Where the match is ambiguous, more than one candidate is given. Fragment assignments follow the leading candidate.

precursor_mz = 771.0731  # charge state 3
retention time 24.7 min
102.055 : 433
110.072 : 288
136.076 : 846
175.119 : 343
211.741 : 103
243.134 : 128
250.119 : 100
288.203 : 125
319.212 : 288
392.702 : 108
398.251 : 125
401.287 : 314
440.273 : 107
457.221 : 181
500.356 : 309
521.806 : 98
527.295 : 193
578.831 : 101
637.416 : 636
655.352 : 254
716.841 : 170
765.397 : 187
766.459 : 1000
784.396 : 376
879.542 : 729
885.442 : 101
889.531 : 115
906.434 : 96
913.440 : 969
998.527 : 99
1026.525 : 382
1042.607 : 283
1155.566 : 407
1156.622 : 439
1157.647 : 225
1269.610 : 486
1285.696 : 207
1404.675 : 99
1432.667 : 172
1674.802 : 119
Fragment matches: y1+ = 175.119, y2+ = 288.203, y3+ = 401.287, y4+ = 500.356, y5+ = 637.416, y5++ = 319.212, y6+ = 766.459, y7+ = 879.542, y7++ = 440.273, y8+ = 1042.607, y8++ = 521.806, y9++ = 578.831, y10+ = 1285.696, b3+ = 398.251, b4+ = 527.295, b5+ = 655.352, b6+ = 784.396, b6++ = 392.702, b7+ = 913.440, b7++ = 457.221, b8+ = 1026.525, b9+ = 1155.566, b10+ = 1269.610, b11+ = 1432.667, b11++ = 716.841, b13+ = 1674.802, b14++ = 906.434, a7+ = 885.442, a8+ = 998.527, a11+ = 1404.675, parent-NH3+++ = 765.397, internal EL = 243.134, Imm-E = 102.055, Imm-H = 110.072, Imm-Y = 136.076
Match: RLQEQEELENYIEHVLLR
ID confidence: 0.99
PTMs: none | Calculated monoisotopic mass: 2310.1968 Da | Bond coverage: 15 of 17 | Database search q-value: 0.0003 | Protein match: Neurosecretory protein VGF (VGF, O15240) | Protein positions: 596-613 | Taxon: Homo sapiens | Observed mass: 2310.197 Da | Order not fixed by the main ion series: R1-Q3

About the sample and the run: The study's record names Homo sapiens and Mus musculus. Recorded for this sample: strain: SH-SY5Y; material: SH-SY5Y cells differentiated into neurons; genotype: SACS knockout; treatment: anti-sacsin immunoprecipitation; extract: sacsin immunoprecipitation eluate; method: Q Exactive HF. Peptides were generated by digestion with trypsin. The fragments were produced by HCD.